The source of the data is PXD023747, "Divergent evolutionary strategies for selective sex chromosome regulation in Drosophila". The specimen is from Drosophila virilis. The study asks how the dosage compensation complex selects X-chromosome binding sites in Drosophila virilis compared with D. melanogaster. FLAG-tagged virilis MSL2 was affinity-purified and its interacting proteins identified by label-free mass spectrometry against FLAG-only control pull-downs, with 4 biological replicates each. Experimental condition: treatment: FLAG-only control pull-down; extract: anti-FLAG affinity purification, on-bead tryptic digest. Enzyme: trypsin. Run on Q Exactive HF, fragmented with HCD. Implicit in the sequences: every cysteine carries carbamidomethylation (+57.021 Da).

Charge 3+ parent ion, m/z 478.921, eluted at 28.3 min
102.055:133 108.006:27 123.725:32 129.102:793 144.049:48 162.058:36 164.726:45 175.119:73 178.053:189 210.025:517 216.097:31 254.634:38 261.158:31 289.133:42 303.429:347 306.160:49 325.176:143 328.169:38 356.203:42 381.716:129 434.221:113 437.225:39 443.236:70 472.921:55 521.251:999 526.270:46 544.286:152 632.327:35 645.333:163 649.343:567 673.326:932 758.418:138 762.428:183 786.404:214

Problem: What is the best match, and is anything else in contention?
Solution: RAQSTEIKSQMR
Match confidence: 99%

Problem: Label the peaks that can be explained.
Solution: 521.251 = y4; 673.326 = b6; 649.343 = y5; 786.404 = b7; 762.428 = y6; 645.333 = a6; 544.286 = b5; 325.176 = y5^2+; 758.418 = a7; 102.055 = Imm-E; 381.716 = y6^2+; 434.221 = y3; 175.119 = y1; 443.236 = b4; 472.921 = precursor-H2O^3+; 306.160 = y2; 526.270 = b5-H2O; 356.203 = b3; 289.133 = y2-NH3; 632.327 = y5-NH3; 216.097 = QS internal

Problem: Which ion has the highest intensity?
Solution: That peak, m/z 521.251, is y4: the last 4 residues (SQMR), charge 1+.